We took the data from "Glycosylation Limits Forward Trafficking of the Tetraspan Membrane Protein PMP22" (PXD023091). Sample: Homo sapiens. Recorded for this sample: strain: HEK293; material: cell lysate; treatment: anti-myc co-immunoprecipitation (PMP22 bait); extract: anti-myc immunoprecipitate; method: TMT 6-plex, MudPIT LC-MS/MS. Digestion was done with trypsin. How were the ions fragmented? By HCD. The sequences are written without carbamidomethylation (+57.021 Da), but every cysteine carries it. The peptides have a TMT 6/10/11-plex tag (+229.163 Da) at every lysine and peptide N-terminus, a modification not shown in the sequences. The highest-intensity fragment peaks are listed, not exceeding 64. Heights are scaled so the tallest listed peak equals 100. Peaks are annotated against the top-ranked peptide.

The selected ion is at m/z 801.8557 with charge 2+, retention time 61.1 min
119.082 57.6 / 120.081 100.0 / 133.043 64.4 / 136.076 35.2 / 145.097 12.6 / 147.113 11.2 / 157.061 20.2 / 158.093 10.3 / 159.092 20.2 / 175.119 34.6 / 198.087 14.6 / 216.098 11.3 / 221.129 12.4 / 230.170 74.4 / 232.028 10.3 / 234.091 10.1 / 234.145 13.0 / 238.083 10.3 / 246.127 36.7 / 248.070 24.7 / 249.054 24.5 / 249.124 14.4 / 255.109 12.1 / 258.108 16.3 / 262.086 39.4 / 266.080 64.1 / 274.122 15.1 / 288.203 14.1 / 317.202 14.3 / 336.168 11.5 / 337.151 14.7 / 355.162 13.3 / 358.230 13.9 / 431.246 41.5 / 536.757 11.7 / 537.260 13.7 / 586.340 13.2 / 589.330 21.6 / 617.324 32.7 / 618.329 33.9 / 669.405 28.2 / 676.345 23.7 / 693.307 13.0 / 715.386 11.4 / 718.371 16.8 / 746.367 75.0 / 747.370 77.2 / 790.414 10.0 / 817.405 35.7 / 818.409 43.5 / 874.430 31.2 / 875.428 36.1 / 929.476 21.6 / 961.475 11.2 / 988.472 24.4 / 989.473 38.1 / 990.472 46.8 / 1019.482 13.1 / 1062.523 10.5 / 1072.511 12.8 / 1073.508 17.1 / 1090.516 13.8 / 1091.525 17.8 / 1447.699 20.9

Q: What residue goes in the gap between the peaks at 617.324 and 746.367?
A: Subtraction gives 129.043, which matches the residue mass of glutamate (E) (129.043).

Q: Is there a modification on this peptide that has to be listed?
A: Nope.

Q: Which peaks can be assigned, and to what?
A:
- imm. F, 120.081
- imm. C(cam), 133.043
- imm. W, 159.092
- whole tag, 230.170
- y2-18, 248.070
- EAG internal, 258.108
- y2, 266.080
- b1, 317.202
- b2, 431.246
- a3, 589.330
- b3, 617.324
- a4, 718.371
- b4, 746.367
- b5, 817.405
- b6, 874.430
- b7, 988.472

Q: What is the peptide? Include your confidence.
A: SNWEAGNTFTCS
Certainty: 99%

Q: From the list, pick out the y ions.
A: y2.